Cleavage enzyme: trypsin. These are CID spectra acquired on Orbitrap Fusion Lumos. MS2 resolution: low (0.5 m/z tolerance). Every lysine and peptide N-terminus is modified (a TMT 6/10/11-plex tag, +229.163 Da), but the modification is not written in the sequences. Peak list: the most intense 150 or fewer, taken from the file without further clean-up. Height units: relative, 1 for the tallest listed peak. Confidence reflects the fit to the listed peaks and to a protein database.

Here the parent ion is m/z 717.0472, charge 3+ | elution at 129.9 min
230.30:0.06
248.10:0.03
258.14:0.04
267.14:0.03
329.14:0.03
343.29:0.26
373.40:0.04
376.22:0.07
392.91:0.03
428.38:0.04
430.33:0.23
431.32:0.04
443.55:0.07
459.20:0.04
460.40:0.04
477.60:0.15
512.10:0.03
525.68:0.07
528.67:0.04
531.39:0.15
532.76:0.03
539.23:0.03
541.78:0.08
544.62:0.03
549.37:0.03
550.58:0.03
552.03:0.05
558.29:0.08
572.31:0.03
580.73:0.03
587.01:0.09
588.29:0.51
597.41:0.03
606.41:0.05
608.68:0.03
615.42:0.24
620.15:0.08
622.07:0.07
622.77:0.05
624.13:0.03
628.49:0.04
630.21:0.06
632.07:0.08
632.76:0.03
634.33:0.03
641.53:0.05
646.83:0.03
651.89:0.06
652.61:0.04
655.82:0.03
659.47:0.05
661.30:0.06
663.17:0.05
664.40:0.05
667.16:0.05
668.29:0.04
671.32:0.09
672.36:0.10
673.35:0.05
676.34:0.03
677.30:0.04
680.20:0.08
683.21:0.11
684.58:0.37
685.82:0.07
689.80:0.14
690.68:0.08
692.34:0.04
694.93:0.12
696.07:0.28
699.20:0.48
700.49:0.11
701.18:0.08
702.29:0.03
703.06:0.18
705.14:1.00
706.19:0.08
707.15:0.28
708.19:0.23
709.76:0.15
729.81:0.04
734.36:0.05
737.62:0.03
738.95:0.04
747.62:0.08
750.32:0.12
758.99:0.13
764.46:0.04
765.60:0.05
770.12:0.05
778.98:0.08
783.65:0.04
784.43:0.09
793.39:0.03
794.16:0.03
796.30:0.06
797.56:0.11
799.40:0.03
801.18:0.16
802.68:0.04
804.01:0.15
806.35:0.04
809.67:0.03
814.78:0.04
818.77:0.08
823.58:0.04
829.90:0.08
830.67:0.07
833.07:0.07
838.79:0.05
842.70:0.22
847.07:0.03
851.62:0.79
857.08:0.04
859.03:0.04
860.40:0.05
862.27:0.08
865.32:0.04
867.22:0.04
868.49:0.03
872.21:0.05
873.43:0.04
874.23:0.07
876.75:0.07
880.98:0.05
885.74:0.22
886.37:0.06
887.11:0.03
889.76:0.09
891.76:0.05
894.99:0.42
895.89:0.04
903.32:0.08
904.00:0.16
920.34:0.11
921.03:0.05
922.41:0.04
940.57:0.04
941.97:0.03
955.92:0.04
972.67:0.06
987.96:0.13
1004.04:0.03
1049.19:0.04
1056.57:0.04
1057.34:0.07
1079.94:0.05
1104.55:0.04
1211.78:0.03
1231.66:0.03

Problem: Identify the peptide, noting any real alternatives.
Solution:
#1 LQSLLTSQENSSTTSPAR: near certain, 99%

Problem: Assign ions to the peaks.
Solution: 430.33 y4, 531.39 y5, 885.74 b6, 972.67 b7, 672.36 b10²⁺, 987.96 b17²⁺, 707.15 b11-H2O²⁺, 801.18 b13-H2O²⁺, 851.62 b14-H2O²⁺, 343.29 y3 or b1, 615.42 b9²⁺ or y6-NH3, 894.99 b15-H2O²⁺ or y17-H2O²⁺, 904.00 y17²⁺ or b15²⁺, 431.32 y4 isotope

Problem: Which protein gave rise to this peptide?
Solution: Complement component receptor 1-like protein (Cr1l, Q64735), residues 458 to 475.

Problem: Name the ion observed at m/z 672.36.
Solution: m/z 672.36 corresponds to b10²⁺, i.e. the first 10 residues (LQSLLTSQEN), charge 2+.

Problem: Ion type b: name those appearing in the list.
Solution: b6, b7, b10 and b17.